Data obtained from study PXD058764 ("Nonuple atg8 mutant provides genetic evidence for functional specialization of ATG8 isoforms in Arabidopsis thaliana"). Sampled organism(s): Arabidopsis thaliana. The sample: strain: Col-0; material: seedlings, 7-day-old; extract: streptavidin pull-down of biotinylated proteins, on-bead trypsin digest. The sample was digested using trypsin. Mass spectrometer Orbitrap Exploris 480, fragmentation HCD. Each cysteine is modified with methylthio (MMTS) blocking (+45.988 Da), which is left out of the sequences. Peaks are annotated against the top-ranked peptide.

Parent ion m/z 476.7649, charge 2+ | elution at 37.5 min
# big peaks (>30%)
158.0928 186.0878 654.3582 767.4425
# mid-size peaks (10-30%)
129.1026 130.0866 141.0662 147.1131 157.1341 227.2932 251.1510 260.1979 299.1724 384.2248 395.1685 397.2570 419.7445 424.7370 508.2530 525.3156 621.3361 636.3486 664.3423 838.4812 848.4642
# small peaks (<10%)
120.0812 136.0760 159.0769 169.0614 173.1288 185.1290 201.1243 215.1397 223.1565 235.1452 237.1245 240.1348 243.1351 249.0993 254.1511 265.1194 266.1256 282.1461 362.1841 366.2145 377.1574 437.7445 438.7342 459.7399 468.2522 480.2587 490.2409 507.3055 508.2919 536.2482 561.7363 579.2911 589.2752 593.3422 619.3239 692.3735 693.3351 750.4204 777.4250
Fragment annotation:
ion	m/z
y1 +K	147.1131
y2 +I	260.1979
y3 +H	397.2570
y4 +Q	525.3156
y5 +E	654.3582
y6 +L	767.4425
y6++	384.2248
y7 +A	838.4812
y7++	419.7445
b2 +NA	186.0878
b3 +L	299.1724
b6 +EQH	693.3351
y1-H2O	129.1026
y1-NH3	130.0866
y4-H2O	507.3055
y4-NH3	508.2919
y5-H2O	636.3486
y6-NH3	750.4204
b2-NH3	169.0614
b3-NH3	282.1461
a2	158.0928
prec-NH3++	468.2522
internal AL-CO	157.1341
internal AL	185.1290
internal LE-CO	215.1397
internal HI-CO	223.1565
internal LE	243.1351
internal HI	251.1510
internal QH	266.1256
internal EQH-H2O	377.1574
internal EQH	395.1685
internal LEQH	508.2530
Best candidate: NALEQHIK
Confidence: very high, 99%
Chemical formula: C41H69N13O13
Calculated mass: 951.5138 Da
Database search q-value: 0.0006
Measured neutral mass: 951.515 Da
Peptide ends: one end was not made by the enzyme